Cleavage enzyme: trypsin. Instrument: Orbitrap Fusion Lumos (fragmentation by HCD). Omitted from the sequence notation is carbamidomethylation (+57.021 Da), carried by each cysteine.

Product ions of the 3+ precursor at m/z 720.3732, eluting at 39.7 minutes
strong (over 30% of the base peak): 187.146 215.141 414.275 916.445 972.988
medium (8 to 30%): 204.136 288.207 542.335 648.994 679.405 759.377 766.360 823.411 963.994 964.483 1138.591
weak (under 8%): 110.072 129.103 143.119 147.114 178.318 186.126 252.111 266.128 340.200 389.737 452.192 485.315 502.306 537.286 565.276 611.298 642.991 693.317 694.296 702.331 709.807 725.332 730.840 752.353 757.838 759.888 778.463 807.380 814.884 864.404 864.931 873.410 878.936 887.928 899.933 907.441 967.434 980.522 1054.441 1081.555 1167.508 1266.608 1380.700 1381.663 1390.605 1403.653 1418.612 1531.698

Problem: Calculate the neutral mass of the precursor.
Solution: 2158.098 Da, which is the difference m/z − 1.00728 multiplied by 3.

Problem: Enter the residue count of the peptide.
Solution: Length: 22 residues.

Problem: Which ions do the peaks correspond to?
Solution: y1 147.11 | y2 204.14 | y4 414.28 | y5 485.32 | y6 542.34 | y7 2+ 340.20 | y8 778.46 | y8 2+ 389.74 | y10 980.52 | y12 1138.59 | y14 1380.70 | y15 2+ 759.38 | y17 2+ 823.41 | y18 2+ 887.93 | y19 2+ 916.45 | y19 3+ 611.30 | y20 2+ 972.99 | y20 3+ 648.99 | b2 215.14 | b13 1266.61 | b18 2+ 873.41 | y1-H2O 129.10 | y2-H2O 186.13 | y18-H2O 2+ 878.94 | y19-H2O 2+ 907.44 | y20-H2O 2+ 963.99 | y20-NH3 2+ 964.48 | b18-H2O 2+ 864.40 | a2 187.15 | int HN 252.11 | int GAH 266.13 | immonium H 110.07

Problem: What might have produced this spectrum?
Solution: TIIGEGAHNQGTSDVHGAPLGK
Estimated probability: 0.99